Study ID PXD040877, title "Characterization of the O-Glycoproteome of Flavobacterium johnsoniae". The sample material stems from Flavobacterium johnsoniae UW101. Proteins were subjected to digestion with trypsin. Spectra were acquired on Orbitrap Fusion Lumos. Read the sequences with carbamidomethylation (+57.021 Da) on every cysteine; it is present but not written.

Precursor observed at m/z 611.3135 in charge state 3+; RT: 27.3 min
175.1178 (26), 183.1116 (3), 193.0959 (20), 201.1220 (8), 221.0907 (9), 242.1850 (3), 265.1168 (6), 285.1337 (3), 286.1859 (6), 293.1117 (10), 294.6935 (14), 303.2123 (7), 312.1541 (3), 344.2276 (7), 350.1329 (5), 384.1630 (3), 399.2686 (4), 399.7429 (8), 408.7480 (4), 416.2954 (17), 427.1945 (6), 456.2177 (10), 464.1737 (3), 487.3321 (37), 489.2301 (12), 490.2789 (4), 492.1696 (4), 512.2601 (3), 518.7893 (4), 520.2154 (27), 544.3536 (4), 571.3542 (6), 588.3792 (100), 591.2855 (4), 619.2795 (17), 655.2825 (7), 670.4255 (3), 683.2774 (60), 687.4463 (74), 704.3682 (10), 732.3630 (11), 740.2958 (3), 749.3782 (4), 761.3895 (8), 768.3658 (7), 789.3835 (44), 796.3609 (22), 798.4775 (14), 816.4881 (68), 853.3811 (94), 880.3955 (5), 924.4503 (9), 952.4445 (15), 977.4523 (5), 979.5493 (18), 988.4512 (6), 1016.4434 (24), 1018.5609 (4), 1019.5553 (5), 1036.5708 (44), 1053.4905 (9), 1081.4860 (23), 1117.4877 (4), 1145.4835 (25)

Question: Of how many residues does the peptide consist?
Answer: 15 residues in total.

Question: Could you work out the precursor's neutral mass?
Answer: Mass (neutral) 1830.919 Da, computed as (m/z − 1.00728) × 3.

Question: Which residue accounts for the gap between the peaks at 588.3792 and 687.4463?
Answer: The gap is 99.0671, which matches valine (V), residue mass 99.0684.

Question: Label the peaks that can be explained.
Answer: 175.12 y1 | 303.21 y2 | 416.30 y3 | 487.33 y4 | 588.38 y5 | 294.69 y5++ | 687.45 y6 | 344.23 y6++ | 816.49 y7 | 408.75 y7++ | 979.55 y8 | 490.28 y8++ | 1036.57 y9 | 518.79 y9++ | 520.22 b4 | 683.28 b5 | 796.36 b6 | 853.38 b7 | 427.19 b7++ | 1016.44 b8 | 1145.48 b9 | 286.19 y2-NH3 | 399.27 y3-NH3 | 571.35 y5-NH3 | 670.43 y6-NH3 | 798.48 y7-H2O | 399.74 y7-H2O++ | 1018.56 y9-H2O | 456.22 b4-CH4SO | 619.28 b5-CH4SO | 732.36 b6-CH4SO | 789.38 b7-CH4SO | 952.44 b8-CH4SO | 1081.49 b9-CH4SO | 655.28 a5 | 768.37 a6 | 988.45 a8 | 1117.49 a9 | 183.11 internal VT-H2O | 193.10 internal GY-CO | 201.12 internal VT | 221.09 internal GY | 242.19 internal LK | 265.12 internal EY-CO | 293.11 internal EY | 350.13 internal GYE | 1019.56 y9-H2O M+1

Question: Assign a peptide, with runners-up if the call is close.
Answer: RM(+15.99)SEYLGYEVTALKR (prob. 99%)